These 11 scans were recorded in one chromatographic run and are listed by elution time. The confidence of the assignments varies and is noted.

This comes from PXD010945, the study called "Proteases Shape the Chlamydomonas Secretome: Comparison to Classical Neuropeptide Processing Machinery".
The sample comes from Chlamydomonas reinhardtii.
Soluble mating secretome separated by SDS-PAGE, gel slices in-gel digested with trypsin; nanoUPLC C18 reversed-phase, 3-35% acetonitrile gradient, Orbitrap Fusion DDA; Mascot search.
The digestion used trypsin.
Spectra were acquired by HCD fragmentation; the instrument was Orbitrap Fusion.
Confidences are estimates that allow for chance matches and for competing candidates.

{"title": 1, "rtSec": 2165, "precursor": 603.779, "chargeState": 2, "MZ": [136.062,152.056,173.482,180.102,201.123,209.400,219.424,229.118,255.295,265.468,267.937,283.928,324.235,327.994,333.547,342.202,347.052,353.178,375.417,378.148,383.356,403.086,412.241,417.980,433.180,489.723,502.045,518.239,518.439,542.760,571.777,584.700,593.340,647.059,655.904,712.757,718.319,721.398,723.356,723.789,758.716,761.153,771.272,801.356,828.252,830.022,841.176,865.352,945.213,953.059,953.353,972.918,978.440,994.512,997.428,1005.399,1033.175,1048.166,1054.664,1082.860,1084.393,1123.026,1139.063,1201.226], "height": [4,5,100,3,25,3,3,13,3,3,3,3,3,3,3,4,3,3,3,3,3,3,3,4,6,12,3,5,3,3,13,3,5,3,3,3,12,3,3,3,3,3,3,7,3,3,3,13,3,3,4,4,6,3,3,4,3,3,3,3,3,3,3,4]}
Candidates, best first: no confident match
Neutral mass: 1205.543 Da

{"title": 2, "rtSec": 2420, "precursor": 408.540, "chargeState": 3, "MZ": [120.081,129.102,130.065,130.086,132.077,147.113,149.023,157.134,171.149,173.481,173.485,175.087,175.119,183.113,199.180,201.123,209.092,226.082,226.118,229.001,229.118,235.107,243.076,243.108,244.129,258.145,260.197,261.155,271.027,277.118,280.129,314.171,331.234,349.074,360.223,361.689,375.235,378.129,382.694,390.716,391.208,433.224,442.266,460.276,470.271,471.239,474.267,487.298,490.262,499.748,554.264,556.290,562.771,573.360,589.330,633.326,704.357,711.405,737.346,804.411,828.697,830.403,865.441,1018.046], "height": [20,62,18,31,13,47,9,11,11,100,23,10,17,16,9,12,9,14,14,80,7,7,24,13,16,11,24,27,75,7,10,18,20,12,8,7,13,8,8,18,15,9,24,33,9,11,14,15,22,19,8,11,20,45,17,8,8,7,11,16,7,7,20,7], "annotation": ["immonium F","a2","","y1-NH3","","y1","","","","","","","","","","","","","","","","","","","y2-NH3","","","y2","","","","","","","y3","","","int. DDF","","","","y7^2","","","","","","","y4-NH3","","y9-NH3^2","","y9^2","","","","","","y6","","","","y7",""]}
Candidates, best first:
  VGW[Oxidation]KDDFVNK	likely, 75%
  something unlisted	unlikely, 25%
Neutral mass: 1222.598 Da

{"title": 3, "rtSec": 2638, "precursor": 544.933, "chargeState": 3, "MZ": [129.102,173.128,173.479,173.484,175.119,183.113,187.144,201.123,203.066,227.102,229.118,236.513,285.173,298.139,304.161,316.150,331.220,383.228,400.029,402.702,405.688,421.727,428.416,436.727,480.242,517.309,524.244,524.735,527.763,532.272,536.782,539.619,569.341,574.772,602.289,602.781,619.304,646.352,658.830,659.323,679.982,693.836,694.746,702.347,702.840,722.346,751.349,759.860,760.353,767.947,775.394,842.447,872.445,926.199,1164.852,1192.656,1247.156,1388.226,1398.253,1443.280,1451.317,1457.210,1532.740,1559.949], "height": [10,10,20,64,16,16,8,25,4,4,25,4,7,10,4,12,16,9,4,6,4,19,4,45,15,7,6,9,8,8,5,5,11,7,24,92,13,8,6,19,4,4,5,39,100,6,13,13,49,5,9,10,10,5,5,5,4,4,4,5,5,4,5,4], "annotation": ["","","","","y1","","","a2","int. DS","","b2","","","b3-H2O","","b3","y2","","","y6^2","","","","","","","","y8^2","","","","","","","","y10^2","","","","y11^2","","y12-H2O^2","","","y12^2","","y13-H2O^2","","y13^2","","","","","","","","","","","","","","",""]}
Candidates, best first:
  LDSIGVEN[Deamidated]TEENRR	likely, 65%
  LDSIGVENTEEN[Deamidated]RR	unlikely, 25%
Same sequence; the site is what is uncertain.
Neutral mass: 1631.777 Da

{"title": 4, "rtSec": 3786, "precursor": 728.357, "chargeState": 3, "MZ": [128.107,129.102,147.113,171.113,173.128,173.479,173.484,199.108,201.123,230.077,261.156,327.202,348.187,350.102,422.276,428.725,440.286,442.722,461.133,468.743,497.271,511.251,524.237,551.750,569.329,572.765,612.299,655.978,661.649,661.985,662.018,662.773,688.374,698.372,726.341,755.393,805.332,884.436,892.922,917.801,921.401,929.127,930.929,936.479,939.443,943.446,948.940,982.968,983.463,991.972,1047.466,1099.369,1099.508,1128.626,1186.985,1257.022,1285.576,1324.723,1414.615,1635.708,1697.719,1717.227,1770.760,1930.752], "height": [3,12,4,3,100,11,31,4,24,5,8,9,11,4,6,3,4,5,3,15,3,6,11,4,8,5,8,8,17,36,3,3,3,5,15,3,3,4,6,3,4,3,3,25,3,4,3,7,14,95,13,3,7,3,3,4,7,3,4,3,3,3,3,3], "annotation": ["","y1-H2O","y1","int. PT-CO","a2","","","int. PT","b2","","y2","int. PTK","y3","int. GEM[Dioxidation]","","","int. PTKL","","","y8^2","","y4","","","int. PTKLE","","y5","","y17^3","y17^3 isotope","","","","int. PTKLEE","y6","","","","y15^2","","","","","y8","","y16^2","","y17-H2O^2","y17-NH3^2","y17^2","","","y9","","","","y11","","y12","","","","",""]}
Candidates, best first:
  TVPTKLEEGEM[Dioxidation]PLNTYSNK	probable, 90%
Chemical formula: C93H151N23O35S | Neutral mass: 2182.049 Da

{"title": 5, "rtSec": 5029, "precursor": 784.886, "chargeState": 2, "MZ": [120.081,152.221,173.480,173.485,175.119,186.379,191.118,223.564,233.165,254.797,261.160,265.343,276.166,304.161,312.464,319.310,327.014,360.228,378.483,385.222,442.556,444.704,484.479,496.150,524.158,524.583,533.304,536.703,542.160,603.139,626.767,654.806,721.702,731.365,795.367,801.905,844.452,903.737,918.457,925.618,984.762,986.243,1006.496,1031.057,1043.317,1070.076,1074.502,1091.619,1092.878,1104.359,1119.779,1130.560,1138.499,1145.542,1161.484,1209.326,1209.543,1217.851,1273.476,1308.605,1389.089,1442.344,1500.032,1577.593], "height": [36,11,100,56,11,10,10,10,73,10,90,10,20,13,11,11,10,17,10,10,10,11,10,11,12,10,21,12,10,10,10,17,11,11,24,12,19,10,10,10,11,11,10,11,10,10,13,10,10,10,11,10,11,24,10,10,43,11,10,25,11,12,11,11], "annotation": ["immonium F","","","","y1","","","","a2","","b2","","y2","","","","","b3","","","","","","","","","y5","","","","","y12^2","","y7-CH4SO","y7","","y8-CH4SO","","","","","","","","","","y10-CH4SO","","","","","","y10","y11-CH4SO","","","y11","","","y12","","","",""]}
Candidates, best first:
  FLVADDIM[Oxidation]DGSITR	confident, 99%
Chemical formula: C67H109N17O24S | Neutral mass: 1567.757 Da

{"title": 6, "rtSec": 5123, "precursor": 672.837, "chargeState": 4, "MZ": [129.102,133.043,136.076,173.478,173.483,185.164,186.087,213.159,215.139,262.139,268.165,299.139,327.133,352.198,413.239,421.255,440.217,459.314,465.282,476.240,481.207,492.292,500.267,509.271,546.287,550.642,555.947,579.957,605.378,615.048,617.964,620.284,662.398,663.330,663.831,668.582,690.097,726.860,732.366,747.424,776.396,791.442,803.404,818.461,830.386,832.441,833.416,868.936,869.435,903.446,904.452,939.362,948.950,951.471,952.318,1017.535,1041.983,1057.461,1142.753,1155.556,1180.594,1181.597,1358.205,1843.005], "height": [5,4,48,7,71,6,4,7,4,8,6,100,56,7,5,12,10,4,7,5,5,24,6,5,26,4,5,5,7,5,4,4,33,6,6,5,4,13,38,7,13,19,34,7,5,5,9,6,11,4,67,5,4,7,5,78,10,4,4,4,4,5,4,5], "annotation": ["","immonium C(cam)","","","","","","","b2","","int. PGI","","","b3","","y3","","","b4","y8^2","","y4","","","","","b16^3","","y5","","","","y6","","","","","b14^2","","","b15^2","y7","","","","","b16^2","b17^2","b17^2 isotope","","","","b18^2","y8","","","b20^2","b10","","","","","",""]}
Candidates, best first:
  LTHIGGDESM[Oxidation]KPGIVNAC[Carbamidomethyl]EGLAFVR picked at isotope +1	probable, 95%
Chemical formula: C115H187N33O37S2 | Neutral mass: 2687.319 Da (M+1 peak)

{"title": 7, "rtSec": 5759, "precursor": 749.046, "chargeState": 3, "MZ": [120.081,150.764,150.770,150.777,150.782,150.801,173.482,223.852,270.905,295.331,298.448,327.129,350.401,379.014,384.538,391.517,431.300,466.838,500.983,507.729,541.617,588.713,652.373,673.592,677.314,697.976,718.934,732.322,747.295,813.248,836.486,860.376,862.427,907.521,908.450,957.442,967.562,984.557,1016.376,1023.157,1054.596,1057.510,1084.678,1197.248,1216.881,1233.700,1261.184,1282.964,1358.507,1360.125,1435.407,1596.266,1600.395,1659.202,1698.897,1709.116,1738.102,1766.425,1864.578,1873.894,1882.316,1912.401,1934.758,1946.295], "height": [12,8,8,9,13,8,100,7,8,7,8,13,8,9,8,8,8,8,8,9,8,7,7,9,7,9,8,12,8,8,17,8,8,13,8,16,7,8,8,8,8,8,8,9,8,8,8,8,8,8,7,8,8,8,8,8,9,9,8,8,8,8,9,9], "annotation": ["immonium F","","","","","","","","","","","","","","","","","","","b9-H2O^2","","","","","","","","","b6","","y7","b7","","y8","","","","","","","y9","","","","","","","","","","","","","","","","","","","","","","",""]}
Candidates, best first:
  YSHEETIATASFASNYIIVK picked at isotope +1	probable, 90%
Chemical formula: C102H154N24O33 | Neutral mass: 2244.116 Da (M+1 peak)

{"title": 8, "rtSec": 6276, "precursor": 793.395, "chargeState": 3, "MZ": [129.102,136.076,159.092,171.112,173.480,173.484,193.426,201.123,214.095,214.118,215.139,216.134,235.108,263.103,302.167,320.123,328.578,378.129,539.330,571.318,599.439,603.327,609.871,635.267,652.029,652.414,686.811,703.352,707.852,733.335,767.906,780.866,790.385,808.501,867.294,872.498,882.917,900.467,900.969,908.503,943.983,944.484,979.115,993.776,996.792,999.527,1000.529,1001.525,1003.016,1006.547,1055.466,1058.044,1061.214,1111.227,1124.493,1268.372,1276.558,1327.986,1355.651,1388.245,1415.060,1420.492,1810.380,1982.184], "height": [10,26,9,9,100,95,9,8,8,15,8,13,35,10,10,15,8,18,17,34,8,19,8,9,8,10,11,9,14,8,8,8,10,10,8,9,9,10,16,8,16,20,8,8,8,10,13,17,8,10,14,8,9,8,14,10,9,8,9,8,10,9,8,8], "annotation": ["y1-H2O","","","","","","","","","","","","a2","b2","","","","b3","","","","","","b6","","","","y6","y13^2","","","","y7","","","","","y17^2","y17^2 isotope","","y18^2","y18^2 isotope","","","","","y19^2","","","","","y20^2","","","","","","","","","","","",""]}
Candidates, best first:
  DFDLSGLSKPLEGDLSGTNFHK picked at isotope +1	probable, 90%
Chemical formula: C105H161N27O36 | Neutral mass: 2377.163 Da (M+1 peak)

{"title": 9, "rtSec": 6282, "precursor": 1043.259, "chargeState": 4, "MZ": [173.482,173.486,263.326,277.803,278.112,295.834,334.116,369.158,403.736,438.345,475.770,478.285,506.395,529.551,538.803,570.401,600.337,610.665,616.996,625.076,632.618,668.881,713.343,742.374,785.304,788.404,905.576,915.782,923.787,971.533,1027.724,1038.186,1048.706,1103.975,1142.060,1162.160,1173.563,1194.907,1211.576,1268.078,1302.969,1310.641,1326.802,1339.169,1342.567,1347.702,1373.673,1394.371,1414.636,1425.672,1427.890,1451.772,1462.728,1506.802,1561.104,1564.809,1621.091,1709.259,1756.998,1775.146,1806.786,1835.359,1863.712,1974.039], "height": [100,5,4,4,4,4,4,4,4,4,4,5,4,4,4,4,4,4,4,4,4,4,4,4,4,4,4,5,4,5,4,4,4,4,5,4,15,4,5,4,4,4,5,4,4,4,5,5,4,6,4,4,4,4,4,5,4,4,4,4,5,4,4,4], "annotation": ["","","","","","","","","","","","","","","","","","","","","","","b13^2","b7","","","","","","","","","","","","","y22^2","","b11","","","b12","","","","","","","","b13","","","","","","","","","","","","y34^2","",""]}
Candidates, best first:
  VEISAQNHNFAVDPSTLPAGVEVTHINLNDGTC[Carbamidomethyl]AGM[Oxidation]VFK picked at isotope +1	possible, 60%
  something unlisted	possible, 40%
Neutral mass: 4169.007 Da (M+1 peak)

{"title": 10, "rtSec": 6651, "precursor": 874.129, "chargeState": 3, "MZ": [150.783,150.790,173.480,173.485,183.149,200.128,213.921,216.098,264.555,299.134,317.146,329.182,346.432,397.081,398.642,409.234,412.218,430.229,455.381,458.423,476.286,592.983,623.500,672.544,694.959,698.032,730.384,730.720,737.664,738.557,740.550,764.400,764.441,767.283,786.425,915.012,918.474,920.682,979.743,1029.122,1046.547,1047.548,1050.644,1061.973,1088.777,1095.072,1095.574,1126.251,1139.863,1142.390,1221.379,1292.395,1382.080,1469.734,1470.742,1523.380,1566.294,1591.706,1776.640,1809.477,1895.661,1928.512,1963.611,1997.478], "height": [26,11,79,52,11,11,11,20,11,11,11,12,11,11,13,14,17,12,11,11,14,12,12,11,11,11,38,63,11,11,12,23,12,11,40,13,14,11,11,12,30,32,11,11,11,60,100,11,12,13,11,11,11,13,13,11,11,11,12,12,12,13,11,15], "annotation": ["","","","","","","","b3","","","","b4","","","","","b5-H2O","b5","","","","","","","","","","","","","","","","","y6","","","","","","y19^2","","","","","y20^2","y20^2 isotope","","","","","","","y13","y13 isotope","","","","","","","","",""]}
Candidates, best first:
  SGALTPPPLAPFPLATADDPEAWKR picked at isotope +2	probable, 90%
Chemical formula: C121H184N30O35 | Neutral mass: 2619.365 Da (M+2 peak)

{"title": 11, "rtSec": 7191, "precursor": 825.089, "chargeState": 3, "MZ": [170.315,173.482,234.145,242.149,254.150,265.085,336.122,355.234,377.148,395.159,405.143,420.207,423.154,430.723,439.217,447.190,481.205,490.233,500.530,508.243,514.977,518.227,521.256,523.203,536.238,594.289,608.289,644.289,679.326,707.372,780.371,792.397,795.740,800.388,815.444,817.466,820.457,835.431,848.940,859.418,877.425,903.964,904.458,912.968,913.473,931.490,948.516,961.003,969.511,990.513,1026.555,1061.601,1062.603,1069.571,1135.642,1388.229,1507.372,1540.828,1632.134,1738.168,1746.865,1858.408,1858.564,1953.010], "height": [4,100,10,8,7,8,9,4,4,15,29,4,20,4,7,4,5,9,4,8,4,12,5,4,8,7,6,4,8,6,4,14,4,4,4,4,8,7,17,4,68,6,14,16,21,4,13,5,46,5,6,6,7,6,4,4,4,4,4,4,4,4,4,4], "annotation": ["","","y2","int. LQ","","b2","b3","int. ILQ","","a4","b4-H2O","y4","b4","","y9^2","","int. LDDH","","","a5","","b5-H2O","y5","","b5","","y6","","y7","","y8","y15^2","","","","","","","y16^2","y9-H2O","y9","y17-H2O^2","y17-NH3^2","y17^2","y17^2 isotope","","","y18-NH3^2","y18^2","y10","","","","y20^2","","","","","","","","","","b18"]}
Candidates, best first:
  IC[Trioxidation]ASILQLLDDHLIPTASTGESK	probable, 90%
Chemical formula: C105H177N27O39S | Neutral mass: 2472.245 Da